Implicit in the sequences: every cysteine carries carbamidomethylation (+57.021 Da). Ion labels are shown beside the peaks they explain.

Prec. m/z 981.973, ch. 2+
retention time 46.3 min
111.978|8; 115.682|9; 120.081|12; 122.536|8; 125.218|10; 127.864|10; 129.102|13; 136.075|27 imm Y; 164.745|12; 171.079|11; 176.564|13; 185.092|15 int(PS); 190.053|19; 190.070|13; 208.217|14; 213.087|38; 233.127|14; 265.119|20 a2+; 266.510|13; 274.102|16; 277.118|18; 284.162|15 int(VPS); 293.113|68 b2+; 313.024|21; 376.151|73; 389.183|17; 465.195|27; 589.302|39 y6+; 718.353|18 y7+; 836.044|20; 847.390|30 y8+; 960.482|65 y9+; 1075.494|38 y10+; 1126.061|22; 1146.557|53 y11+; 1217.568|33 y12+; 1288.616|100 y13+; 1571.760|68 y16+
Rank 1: YEVPSVAAADLEEGAGQTR
Est. probability: 99%
Modified residues: none
Formula: C83H131N23O32
Monoisotopic mass: 1961.9330 Da
Bond coverage: 10 of 18
Organism: Homo sapiens
Residues whose order the peaks leave open: Y1-E2, P4-V6, G14-R19

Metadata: The specimen is from Homo sapiens. Fragmented by HCD.